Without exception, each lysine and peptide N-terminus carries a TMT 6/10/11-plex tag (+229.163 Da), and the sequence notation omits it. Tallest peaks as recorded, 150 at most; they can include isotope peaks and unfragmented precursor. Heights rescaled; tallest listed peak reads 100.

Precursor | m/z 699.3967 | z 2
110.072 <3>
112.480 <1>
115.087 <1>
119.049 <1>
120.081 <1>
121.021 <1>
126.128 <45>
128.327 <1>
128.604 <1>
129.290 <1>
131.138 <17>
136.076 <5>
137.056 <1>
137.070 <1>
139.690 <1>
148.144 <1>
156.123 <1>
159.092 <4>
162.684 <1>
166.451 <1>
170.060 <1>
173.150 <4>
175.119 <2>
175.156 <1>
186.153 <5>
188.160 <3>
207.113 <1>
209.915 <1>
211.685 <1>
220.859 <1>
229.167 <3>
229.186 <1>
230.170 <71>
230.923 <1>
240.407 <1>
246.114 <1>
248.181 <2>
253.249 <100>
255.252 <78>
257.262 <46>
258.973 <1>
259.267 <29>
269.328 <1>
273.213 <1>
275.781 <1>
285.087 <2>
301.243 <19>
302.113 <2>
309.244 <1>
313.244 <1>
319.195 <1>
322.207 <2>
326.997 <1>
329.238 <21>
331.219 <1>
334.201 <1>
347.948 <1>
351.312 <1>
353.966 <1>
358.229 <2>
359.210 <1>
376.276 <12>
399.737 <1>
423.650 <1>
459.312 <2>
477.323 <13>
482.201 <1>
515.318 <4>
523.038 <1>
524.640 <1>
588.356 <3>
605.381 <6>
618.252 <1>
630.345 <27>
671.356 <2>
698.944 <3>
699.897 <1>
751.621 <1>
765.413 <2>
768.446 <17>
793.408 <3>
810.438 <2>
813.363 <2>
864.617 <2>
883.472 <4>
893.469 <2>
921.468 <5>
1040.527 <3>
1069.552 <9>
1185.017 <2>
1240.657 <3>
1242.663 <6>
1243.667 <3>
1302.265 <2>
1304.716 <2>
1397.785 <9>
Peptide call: VWDYQTK (very high)
Mods: only the fixed ones | Chemical formula: C60[13C]8H102N12[15N]2O17 | Error: +2.3 ppm | Measured neutral mass: 1396.779 Da | Order not fixed by the main ion series: none
Fragment ions: intact tag 230.17; reporter ion 126.13; b3 630.35; b1 329.24; a1 301.24; reporter ion 131.14; y4 768.45; y2 477.32; y1 376.28; precursor 1397.79; y6 1069.55; y3 605.38; imm. Y 136.08; b5 921.47; y5 883.47; b2 515.32; imm. W 159.09; y3-NH3 588.36; b4 793.41; a4 765.41; a5 893.47; y2-H2O 459.31

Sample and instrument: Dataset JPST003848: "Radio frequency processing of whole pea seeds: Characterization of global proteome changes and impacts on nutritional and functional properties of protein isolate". This sample is of Lathyrus oleraceus subsp. oleraceus origin. The sample: material: seed protein isolate. Proteins were proteolysed with trypsin. MS/MS acquired on Q Exactive.